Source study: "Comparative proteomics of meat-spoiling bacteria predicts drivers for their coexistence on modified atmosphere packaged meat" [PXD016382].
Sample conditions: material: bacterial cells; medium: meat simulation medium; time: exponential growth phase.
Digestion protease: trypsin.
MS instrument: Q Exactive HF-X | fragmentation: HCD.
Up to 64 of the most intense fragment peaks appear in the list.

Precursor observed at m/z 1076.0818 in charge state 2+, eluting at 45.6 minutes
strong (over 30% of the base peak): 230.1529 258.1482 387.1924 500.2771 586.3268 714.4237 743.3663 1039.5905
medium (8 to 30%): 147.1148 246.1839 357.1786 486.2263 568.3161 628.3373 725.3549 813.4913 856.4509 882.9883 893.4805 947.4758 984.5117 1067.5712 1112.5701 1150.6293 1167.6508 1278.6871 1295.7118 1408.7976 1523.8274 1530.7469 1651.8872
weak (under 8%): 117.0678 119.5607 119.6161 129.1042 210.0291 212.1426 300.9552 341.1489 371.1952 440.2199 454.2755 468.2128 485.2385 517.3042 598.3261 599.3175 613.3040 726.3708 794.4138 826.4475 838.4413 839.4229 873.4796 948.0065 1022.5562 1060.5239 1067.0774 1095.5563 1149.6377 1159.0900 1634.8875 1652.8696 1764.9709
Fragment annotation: 117.0678: a1, 129.1042: y1-H2O, 147.1148: y1, 230.1529: a2, 246.1839: y2, 258.1482: b2, 341.1489: internal PNE, 357.1786: internal LQD, 371.1952: internal ELQ, 387.1924: b3, 440.2199: internal PNEV, 485.2385: internal QDLQ, 486.2263: internal ELQD, 500.2771: b4, 568.3161: y5-H2O, 586.3268: y5, 628.3373: b5, 714.4237: y6, 725.3549: b6-H2O, 743.3663: b6, 813.4913: y7, 826.4475: y14^2+, 838.4413: b7-H2O, 839.4229: b7-NH3, 856.4509: b7, 882.9883: y15^2+, 984.5117: b8, 1022.5562: y9-NH3, 1039.5905: y9, 1067.0774: precursor-H2O^2+, 1067.5712: precursor-NH3^2+, 1112.5701: b9, 1149.6377: y10-H2O, 1150.6293: y10-NH3, 1167.6508: y10, 1278.6871: y11-NH3, 1295.7118: y11, 1408.7976: y12, 1523.8274: y13, 1651.8872: y14, 1764.9709: y15
Rank 1: [Carbamidomethyl]-SLELQDLQQPEVKPNEVK, favoured, 70%; or none of these, outside chance, 30%
Neutral mass: 2150.149 Da